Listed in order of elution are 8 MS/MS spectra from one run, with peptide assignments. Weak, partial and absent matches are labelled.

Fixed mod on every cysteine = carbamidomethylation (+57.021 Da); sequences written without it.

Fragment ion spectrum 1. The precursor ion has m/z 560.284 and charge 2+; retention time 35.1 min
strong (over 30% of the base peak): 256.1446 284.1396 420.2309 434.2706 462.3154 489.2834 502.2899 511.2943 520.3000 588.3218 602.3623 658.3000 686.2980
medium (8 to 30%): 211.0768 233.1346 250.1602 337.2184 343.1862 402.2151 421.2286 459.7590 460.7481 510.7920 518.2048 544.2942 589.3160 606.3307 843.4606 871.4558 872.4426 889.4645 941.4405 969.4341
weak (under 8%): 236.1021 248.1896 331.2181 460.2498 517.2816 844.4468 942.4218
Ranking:
#1 SR[Label:13C(6)]TS[Phospho]PAPWK[Label:2H(4)] [probable, 85%]
#2 SR[Label:13C(6)]T[Phospho]SPAPWK[Label:2H(4)] [unlikely, 10%]
Formula: C40[13C]6H69[2H]4N14O16P; Backbone bonds with an ion: 5 of 8; From protein: Serine/arginine repetitive matrix protein 2 (SRRM2, Q9UQ35); Species: Homo sapiens; Observed mass: 1118.553 Da
Fragment ions for the first candidate: 233.1346 is b2-NH3, 250.1602 is b2, 256.1446 is internal PW-CO, 284.1396 is internal PW, 337.2184 is y2, 343.1862 is b7-H3PO4++, 420.2309 is b4-H3PO4, 434.2706 is y3, 511.2943 is precursor-H3PO4++, 517.2816 is b5-H3PO4, 518.2048 is b4, 588.3218 is b6-H3PO4, 602.3623 is y5, 658.3000 is a6, 686.2980 is b6, 871.4558 is b8-H3PO4, 941.4405 is a8, 969.4341 is b8

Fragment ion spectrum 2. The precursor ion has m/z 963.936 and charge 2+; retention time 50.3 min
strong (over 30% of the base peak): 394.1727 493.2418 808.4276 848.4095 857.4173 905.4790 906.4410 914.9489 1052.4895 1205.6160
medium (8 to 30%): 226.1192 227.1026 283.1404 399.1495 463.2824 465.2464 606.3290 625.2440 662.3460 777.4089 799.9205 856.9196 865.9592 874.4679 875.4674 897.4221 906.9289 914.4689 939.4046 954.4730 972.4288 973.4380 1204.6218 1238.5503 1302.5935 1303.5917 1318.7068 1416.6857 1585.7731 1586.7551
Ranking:
#1 S[Phospho]R[Label:13C(6)]S[Phospho]PESQVIGENTK[Label:2H(4)]QP [probable, 90%]
Formula: C66[13C]6H119[2H]4N23O34P2; Backbone bonds with an ion: 1 of 15; From protein: Isoform 2 of Zinc finger Ran-binding domain-containing protein 2 (ZRANB2, O95218-2); Species: Homo sapiens; Observed mass: 1925.857 Da
Fragment ions: 226.1192 is y2-H2O, 227.1026 is y2-NH3, 399.1495 is b3-H3PO4, 625.2440 is b5-H3PO4, 777.4089 is y7, 857.4173 is b15-H3PO4++, 914.9489 is precursor-H3PO4++, 939.4046 is b8-H3PO4, 1052.4895 is b9-H3PO4, 1238.5503 is b11-H3PO4, 1585.7731 is b14-H3PO4

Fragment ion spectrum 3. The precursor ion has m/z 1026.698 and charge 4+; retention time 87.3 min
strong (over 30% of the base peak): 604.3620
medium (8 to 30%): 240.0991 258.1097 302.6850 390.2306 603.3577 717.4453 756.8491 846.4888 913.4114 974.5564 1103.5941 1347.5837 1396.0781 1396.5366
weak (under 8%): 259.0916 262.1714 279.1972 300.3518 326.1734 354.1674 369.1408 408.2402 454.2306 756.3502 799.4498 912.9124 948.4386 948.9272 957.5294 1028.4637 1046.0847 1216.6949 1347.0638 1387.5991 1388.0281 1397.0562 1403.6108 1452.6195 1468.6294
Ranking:
#1 LK[Label:2H(4)]NGFPHPEPDCNPSEAASEES[Phospho]NS[Phospho]EIEQEIPVEQK[Label:2H(4)] [unlikely, 30%]
#2 LK[Label:2H(4)]NGFPHPEPDCNPSEAAS[Phospho]EES[Phospho]NSEIEQEIPVEQK[Label:2H(4)] [unlikely, 10%]
#3 LK[Label:2H(4)]NGFPHPEPDCNPS[Phospho]EAAS[Phospho]EESNSEIEQEIPVEQK[Label:2H(4)] [unlikely, 10%]
#4 LK[Label:2H(4)]NGFPHPEPDCNPSEAAS[Phospho]EESNS[Phospho]EIEQEIPVEQK[Label:2H(4)] [unlikely, 10%]
#5 none of these [possible, 40%]
Observed mass: 4102.763 Da
Fragment ions for the first candidate: 240.0991 is internal EQ-H2O, 258.1097 is internal EQ, 259.0916 is internal EE, 262.1714 is y2-NH3, 279.1972 is y2, 302.6850 is y5++, 326.1734 is internal PVE, 390.2306 is y3-H2O, 408.2402 is y3, 454.2306 is internal PVEQ, 604.3620 is y5, 717.4453 is y6, 846.4888 is y7, 912.9124 is y15-H3PO4++, 913.4114 is y15-H3PO4++ M+1, 957.5294 is y8-NH3, 974.5564 is y8, 1103.5941 is y9

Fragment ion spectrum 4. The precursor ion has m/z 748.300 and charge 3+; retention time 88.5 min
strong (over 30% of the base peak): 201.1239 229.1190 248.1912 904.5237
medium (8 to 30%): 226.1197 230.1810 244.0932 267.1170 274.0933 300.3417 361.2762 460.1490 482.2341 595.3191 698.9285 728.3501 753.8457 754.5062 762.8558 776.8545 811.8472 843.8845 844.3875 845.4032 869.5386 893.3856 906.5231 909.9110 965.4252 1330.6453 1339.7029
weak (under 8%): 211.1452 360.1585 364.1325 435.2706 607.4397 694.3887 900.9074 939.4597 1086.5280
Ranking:
#1 VEMYS[Phospho]GS[Phospho]DDDDDFNK[Label:2H(4)]LPK[Label:2H(4)] [probable, 95%]
Formula: C88H125[2H]8N21O41P2S; Backbone bonds with an ion: 7 of 17; From protein: Eukaryotic translation initiation factor 5B (EIF5B, O60841); Species: Homo sapiens; Observed mass: 2241.878 Da
Fragment ions: 201.1239 is a2, 211.1452 is internal LP, 229.1190 is b2, 230.1810 is y2-H2O, 248.1912 is y2, 360.1585 is b3, 361.2762 is y3, 435.2706 is y7++, 607.4397 is y5, 728.3501 is y13-H3PO4++, 754.5062 is y6, 811.8472 is y14-H3PO4++, 869.5386 is y7, 893.3856 is y15-H3PO4++

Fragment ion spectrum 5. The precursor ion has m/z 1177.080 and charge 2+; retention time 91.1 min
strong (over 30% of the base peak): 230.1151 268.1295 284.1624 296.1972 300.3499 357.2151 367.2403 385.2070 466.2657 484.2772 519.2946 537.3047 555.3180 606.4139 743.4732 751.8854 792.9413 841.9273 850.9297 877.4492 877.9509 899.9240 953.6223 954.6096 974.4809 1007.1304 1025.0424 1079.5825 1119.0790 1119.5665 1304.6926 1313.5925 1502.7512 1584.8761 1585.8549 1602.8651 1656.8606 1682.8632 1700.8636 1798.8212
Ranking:
#1 TSPVVAPTS[Phospho]EPSS[Phospho]PLHTQLLK[Label:2H(4)] [likely, 70%]
#2 TSPVVAPT[Phospho]SEPSS[Phospho]PLHTQLLK[Label:2H(4)] [unlikely, 5%]
#3 TSPVVAPTS[Phospho]EPS[Phospho]SPLHTQLLK[Label:2H(4)] [unlikely, 5%]
#4 TSPVVAPTSEPS[Phospho]S[Phospho]PLHTQLLK[Label:2H(4)] [unlikely, 5%]
From protein: SLIT-ROBO Rho GTPase-activating protein 2 (SRGAP2, O75044); Species: Homo sapiens; Observed mass: 2352.145 Da
Fragment ions for the first candidate: 230.1151 is internal TQ, 268.1295 is b3-H2O, 284.1624 is internal SPV, 296.1972 is internal PVV, 357.2151 is a4, 385.2070 is b4, 466.2657 is b5-H2O, 484.2772 is b5, 537.3047 is b6-H2O, 555.3180 is b6, 606.4139 is y5, 743.4732 is y6, 751.8854 is y13-H3PO4++, 850.9297 is y15-H3PO4++, 899.9240 is y15++, 953.6223 is y8, 1304.6926 is y11, 1502.7512 is y13-H3PO4, 1700.8636 is y15-H3PO4, 1798.8212 is y15

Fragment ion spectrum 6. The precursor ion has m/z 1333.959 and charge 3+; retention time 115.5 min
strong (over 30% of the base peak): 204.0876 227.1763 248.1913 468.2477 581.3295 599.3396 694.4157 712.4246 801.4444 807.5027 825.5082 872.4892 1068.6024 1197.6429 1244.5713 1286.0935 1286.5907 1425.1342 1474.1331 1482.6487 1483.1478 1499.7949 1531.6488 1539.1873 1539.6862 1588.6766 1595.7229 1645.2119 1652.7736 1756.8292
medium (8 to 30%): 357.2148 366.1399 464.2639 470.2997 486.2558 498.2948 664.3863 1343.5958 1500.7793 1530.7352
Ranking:
#1 LLTAAELLLDYDT[Phospho]GSEEAEEGAESSQEPVAHTVSEPK[Label:2H(4)] [unlikely, 25%]
#2 LLTAAELLLDYDTGSEEAEEGAES[Phospho]SQEPVAHTVSEPK[Label:2H(4)] [unlikely, 25%]
#3 LLTAAELLLDYDTGSEEAEEGAESS[Phospho]QEPVAHTVSEPK[Label:2H(4)] [unlikely, 20%]
#4 LLTAAELLLDYDTGS[Phospho]EEAEEGAESSQEPVAHTVSEPK[Label:2H(4)] [unlikely, 15%]
From protein: SAM and SH3 domain-containing protein 3 (SASH3, O75995); Species: Homo sapiens; Observed mass: 3998.855 Da
Fragment ions for the first candidate: 227.1763 is b2, 248.1913 is y2, 357.2148 is internal LTAA, 464.2639 is y4, 470.2997 is b5, 581.3295 is b6-H2O, 599.3396 is b6, 664.3863 is y6, 694.4157 is b7-H2O, 712.4246 is b7, 801.4444 is y7, 807.5027 is b8-H2O, 825.5082 is b8, 872.4892 is y8, 1068.6024 is y10, 1197.6429 is y11, 1244.5713 is y24++, 1286.0935 is y25-H3PO4++, 1286.5907 is y25-H3PO4++ M+1, 1343.5958 is y26-H3PO4++, 1425.1342 is y27-H3PO4++, 1474.1331 is y27++, 1482.6487 is y28-H3PO4++, 1483.1478 is y28-H3PO4++ M+1, 1531.6488 is y28++, 1539.1873 is y29-H3PO4++, 1539.6862 is y29-H3PO4++ M+1, 1595.7229 is y30-H3PO4++

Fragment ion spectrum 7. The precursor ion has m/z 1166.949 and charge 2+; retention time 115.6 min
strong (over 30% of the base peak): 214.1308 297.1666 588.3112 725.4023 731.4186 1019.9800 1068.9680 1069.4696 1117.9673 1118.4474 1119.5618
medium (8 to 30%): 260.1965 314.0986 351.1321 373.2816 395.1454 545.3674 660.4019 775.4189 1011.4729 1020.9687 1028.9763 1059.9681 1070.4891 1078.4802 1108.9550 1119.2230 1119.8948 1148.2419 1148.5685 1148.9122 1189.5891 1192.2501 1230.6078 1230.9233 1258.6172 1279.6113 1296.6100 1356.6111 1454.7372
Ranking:
#1 RGT[Phospho]GQS[Phospho]DDS[Phospho]DIWDDTALIK [unlikely, 30%]
#2 none of these [likely, 70%]
Observed mass: 2331.883 Da
Fragment ions: 214.1308 is b2, 260.1965 is y2, 297.1666 is b3-H3PO4, 373.2816 is y3, 395.1454 is b3, 545.3674 is y5, 660.4019 is y6, 775.4189 is y7, 1117.9673 is precursor-H3PO4++, 1258.6172 is y11-H3PO4, 1356.6111 is y11

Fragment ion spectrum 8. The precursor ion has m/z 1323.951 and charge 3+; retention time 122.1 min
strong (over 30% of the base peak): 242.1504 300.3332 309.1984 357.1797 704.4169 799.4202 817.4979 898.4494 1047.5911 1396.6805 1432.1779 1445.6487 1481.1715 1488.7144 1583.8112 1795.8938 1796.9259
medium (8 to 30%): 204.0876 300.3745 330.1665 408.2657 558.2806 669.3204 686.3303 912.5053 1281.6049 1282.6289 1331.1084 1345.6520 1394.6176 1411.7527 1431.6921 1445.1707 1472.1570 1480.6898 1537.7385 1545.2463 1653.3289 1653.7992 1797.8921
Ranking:
#1 LQDISELLATGAGLS[Phospho]ES[Phospho]EAEPDGDHNITELPQAVAGR[Label:13C(6)] [likely, 70%]
#2 LQDISELLAT[Phospho]GAGLS[Phospho]ESEAEPDGDHNITELPQAVAGR[Label:13C(6)] [unlikely, 10%]
#3 LQDISELLAT[Phospho]GAGLSES[Phospho]EAEPDGDHNITELPQAVAGR[Label:13C(6)] [unlikely, 10%]
From protein: Suppressor of SWI4 1 homolog (PPAN, Q9NQ55); Species: Homo sapiens; Observed mass: 3968.831 Da
Fragment ions for the first candidate: 242.1504 is b2, 309.1984 is y3, 330.1665 is internal ISE, 357.1797 is b3, 408.2657 is y4, 669.3204 is b6-NH3, 686.3303 is b6, 704.4169 is y7, 799.4202 is b7, 817.4979 is y8, 898.4494 is y17++, 912.5053 is b8, 1047.5911 is y10, 1394.6176 is y27-H3PO4++, 1411.7527 is y13, 1445.1707 is y28-H3PO4++, 1480.6898 is y29-H3PO4++, 1583.8112 is y15, 1795.8938 is y17

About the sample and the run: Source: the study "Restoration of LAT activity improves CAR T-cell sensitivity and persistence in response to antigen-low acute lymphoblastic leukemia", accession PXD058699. Sample origin: Homo sapiens. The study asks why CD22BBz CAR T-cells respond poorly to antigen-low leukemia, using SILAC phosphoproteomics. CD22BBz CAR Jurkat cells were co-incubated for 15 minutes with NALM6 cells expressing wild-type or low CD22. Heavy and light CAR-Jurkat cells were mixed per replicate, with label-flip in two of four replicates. Recorded for this sample: strain: Jurkat (CD22BBz CAR clone) co-incubated with NALM6; material: cells; time: 15 min co-incubation; extract: phosphopeptides (TiO2 and Fe-NTA enrichment); fraction: high pH fraction 11. Cleaved with trypsin. The instrument in this experiment was Q Exactive HF-X; ions were fragmented by HCD.